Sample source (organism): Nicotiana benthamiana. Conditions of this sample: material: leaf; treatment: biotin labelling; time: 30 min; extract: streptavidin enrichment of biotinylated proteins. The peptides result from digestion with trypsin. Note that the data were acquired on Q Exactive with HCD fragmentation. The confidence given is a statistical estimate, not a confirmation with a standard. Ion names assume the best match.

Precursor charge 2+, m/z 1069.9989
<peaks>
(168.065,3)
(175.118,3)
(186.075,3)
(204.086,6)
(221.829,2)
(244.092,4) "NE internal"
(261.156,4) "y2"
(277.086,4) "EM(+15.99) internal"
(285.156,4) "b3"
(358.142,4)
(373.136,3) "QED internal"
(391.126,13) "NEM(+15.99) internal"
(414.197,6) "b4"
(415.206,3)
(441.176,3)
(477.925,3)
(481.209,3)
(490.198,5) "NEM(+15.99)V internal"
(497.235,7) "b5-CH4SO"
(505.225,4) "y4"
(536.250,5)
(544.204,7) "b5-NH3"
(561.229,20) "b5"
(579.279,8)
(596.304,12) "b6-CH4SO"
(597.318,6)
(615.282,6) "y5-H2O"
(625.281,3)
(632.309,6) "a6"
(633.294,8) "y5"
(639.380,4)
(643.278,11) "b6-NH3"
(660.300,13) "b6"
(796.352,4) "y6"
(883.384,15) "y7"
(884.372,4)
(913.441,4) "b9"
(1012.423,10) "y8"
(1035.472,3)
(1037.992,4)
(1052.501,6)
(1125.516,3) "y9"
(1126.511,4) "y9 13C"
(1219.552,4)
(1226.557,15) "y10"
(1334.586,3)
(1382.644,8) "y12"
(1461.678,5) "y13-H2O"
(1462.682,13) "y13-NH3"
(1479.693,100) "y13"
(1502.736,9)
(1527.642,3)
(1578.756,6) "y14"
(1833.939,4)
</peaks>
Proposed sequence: VANEM(+15.99)VPGVTIESYQEDNK
Confidence in the match: 0.99
Chemical formula: C90H143N23O35S
Monoisotopic mass: 2137.9838 Da
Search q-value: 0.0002
Observed mass: 2137.983 Da